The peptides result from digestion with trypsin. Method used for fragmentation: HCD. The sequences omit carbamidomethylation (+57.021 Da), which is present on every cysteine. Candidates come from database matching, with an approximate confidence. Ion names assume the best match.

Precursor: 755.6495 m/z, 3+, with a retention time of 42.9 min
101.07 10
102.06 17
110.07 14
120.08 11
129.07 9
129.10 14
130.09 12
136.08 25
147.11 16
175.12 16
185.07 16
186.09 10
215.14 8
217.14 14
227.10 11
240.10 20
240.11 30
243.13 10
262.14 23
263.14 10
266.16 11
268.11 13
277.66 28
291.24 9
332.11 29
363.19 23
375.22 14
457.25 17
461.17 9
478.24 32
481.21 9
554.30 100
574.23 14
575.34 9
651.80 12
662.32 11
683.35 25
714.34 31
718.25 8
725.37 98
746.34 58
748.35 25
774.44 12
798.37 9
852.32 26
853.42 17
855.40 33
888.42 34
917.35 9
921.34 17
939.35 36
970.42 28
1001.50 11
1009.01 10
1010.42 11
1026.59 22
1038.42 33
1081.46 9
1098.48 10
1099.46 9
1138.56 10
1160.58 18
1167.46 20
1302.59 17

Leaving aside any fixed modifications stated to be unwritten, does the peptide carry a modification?
Yes; acetylation on the N-terminus.

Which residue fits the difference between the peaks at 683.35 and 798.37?
That is a gap of 115.02, so it matches aspartate (D) (residue mass 115.03).

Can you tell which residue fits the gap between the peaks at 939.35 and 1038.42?
With a residue mass of 99.07, valine (V) matches the gap of 99.07.

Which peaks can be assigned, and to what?
101.07 Imm-Q, 102.06 Imm-E, 136.08 Imm-Y, 175.12 y1, 277.66 y5^2, 457.25 y4, 461.17 b7-H2O^2, 554.30 y5, 574.23 b4, 683.35 y6, 798.37 y7, 852.32 b6, 855.40 y8, 921.34 b7-H2O, 939.35 b7, 970.42 y9, 1010.42 a8, 1038.42 b8, 1081.46 y10-NH3, 1098.48 y10, 1167.46 b9

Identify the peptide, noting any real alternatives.
  (+42.01)-MREDYDSVEQDGDEPGPQR (99%)

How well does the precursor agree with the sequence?
Calculation gives m/z 755.6502, hence an error of -0.9 ppm.

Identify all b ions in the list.
b4, b6, b7, b8 and b9.